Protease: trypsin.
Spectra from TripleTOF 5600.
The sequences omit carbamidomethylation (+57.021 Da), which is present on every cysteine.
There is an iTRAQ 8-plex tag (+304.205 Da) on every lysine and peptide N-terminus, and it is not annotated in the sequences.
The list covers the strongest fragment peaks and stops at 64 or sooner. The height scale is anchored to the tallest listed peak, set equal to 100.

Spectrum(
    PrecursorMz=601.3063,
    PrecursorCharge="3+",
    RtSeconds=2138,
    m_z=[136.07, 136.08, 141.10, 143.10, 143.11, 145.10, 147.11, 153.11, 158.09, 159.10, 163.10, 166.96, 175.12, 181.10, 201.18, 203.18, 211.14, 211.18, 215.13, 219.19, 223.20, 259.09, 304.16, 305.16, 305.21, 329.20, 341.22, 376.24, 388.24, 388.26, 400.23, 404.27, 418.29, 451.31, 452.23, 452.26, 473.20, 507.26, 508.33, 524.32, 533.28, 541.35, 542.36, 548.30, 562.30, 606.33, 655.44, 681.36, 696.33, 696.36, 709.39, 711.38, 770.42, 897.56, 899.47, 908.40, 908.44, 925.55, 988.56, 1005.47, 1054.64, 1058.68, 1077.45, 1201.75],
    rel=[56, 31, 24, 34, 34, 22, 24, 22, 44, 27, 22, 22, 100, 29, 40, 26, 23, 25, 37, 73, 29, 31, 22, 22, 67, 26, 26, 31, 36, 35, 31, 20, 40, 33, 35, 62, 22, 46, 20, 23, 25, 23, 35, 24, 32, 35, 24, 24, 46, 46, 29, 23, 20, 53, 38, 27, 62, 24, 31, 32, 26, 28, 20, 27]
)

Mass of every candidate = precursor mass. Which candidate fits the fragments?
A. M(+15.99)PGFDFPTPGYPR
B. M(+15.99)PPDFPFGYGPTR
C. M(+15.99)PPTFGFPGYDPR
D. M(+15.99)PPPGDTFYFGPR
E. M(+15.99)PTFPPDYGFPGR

M(+15.99)PTFPPDYGFPGR (E). b and y ions matched: 3 for A, 3 for B, 3 for C, 3 for D and 7 for E.

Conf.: probable, 90%
Assignments:
158.09,y1-NH3
175.12,y1
329.20,y3
452.26,b1
533.28,y5
696.36,y6
908.44,y8
1005.47,y9